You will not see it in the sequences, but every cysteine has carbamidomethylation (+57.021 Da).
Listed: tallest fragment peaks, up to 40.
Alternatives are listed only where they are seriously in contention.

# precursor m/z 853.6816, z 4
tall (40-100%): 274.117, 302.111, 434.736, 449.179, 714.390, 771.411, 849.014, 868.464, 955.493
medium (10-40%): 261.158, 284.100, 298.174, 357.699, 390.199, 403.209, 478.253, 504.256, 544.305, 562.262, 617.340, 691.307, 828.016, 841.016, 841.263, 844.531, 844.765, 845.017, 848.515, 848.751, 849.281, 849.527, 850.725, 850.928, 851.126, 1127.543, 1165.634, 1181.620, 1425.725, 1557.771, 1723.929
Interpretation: DWFIEMPTEAKKDEWGLVAPISPGPLTPMR (good)
Chemical formula: C157H239N37O44S2; Calculated mass: 3410.7043 Da; Precursor mass error: -2.1 ppm; Matched intensity: 69%; Bond coverage: 12 of 29; Observed mass: 3410.697 Da; Residues whose order the peaks leave open: D1-W2, M6-A19, P20-I21, P28-R30
Peak assignments: 261.158 [internal FI]; 274.117 [a2+]; 284.100 [b2-H2O+]; 298.174 [internal PIS]; 302.111 [b2+]; 357.699 [y6++]; 390.199 [internal FIE]; 403.209 [y3+]; 434.736 [y8++]; 449.179 [b3+]; 478.253 [y9++]; 504.256 [y4+]; 562.262 [b4+]; 617.340 [y5+]; 691.307 [b5+]; 714.390 [y6+]; 771.411 [y7+]; 848.751 [b22+++]; 868.464 [y8+]; 955.493 [y9+]; 1165.634 [y11+]; 1425.725 [y26++]

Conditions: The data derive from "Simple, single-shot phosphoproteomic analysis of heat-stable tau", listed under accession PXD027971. The study covers Macaca mulatta and Rattus norvegicus. Recorded for this sample: material: dorsolateral prefrontal cortex; time: 28.6 years of age; age group: aged; extract: heat-stable fraction, total lysate (unenriched). Peptides were generated by digestion with trypsin. Acquisition instrument: Q Exactive.